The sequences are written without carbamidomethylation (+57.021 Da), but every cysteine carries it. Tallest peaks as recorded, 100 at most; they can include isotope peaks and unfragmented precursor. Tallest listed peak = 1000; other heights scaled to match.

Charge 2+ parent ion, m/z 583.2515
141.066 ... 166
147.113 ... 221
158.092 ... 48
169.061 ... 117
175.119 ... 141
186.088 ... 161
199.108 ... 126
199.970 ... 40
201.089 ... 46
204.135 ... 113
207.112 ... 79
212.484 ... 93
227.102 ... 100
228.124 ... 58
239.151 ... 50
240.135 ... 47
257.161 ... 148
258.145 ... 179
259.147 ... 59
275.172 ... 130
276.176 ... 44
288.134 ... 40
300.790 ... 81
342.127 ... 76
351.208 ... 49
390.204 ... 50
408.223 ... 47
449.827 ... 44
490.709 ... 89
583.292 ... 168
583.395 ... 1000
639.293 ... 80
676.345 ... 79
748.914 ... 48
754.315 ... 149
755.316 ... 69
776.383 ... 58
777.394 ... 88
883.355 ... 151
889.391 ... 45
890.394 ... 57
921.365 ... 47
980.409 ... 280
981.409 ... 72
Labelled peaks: 147.113 is y1 +K, 204.135 is y2 +G, 351.208 is y3 +F, 408.223 is y4 +G, 240.135 is y5++ +A, 639.293 is y6 +C, 754.315 is y7 +D, 883.355 is y8 +E, 980.409 is y9 +P, 490.709 is y9++, 186.088 is b2 +AN, 169.061 is b2-NH3, 158.092 is a2, 199.108 is int PE-CO, 227.102 is int PE, 342.127 is int PED, 755.316 is y7 M+1, 981.409 is y9 M+1
First choice: ANPEDCAGFGK - 99%
Molecular formula: C48H72N14O18S
Matched intensity: 40%
Cleavages seen: 9 of 10
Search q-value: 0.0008
From protein: Microsomal glutathione S-transferase 1 (Mgst1, P08011)
Neutral mass: 1164.488 Da
Peptide ends: one end was not made by the enzyme

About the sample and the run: The sample material stems from Rattus norvegicus. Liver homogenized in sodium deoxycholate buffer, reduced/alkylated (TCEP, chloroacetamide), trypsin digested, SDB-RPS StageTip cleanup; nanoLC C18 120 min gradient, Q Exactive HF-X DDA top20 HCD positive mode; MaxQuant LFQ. Sample details: strain: Sprague-Dawley; material: liver; treatment: disulfiram; dose: 100 mg/kg body weight; medium: standard diet; time: 12 weeks. Digestion enzyme: trypsin. Dissociation method: HCD.